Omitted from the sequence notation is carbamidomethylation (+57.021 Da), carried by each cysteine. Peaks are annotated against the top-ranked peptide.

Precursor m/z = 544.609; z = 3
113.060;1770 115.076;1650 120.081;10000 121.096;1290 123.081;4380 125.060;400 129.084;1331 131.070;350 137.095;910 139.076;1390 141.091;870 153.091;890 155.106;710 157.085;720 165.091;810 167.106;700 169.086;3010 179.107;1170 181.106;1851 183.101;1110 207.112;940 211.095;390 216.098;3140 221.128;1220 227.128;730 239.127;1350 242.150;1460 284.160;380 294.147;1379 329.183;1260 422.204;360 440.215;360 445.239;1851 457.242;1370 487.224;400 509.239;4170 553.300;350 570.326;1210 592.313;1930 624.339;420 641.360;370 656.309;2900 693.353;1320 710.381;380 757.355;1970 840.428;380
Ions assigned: {"294.15": "y2+ +M[Oxidation]K", "422.20": "y3+ +Q", "509.24": "y4+ +S", "656.31": "y5+ +F", "757.36": "y6+ +T", "216.10": "b2+ +TN", "329.18": "b3+ +L", "457.24": "b4+ +Q", "570.33": "b5+ +L", "641.36": "b6+ +A", "445.24": "y4-CH4SO+", "592.31": "y5-CH4SO+", "693.35": "y6-CH4SO+", "840.43": "y7-CH4SO+", "487.22": "y8-H2O++", "440.22": "b4-NH3+", "553.30": "b5-NH3+", "624.34": "b6-NH3+", "710.38": "b7-H2O+", "242.15": "LQ internal", "120.08": "immonium F"}
Peptide: TNLQLASFTFSQM[Oxidation]K (99%)
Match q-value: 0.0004
Order taken from the database: T1-N2, S7-F8, M13-K14

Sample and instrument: This sample is of Xenopus laevis origin. Stage 16 embryo lysates; FOLR1 immunoprecipitation with cross-linked protein G beads; short SDS-PAGE run; in-gel trypsin digestion; nanoLC C18 separation on Q Exactive Plus; top 15 HCD data-dependent acquisition; X! Tandem search. The proteins had been digested by trypsin.